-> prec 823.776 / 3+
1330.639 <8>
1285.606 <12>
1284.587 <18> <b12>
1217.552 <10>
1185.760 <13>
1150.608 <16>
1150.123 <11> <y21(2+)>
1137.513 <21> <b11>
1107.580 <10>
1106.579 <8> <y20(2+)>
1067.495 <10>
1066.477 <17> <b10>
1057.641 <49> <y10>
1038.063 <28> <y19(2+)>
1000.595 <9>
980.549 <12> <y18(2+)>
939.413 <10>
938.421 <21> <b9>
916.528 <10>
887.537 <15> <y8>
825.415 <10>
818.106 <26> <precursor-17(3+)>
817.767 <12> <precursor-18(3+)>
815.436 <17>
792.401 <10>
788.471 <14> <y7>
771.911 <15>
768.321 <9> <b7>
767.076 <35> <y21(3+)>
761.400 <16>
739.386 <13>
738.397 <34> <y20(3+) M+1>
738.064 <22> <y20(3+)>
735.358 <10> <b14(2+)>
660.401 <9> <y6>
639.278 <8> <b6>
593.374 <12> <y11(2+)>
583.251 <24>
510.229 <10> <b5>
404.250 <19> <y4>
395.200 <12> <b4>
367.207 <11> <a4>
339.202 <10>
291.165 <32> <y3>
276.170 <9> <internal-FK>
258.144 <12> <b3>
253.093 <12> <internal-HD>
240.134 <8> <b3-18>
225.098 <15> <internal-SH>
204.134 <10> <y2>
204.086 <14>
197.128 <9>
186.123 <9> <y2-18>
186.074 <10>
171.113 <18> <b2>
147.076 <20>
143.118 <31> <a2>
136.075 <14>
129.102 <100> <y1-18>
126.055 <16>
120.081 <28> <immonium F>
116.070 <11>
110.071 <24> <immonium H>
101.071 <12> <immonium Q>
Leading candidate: GISHDEEGLQAFKGLVQQKLSGK
Confidence: near certain
Competing matches: none
Elemental formula: C108H177N31O35; Theoretical neutral mass: 2468.3023 Da; Bond coverage: 18 of 22; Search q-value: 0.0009; Neutral mass: 2468.306 Da

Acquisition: This sample is of Diaphorina citri origin. No protease step here; the peptides were measured undigested. These spectra were measured on Orbitrap Fusion Lumos.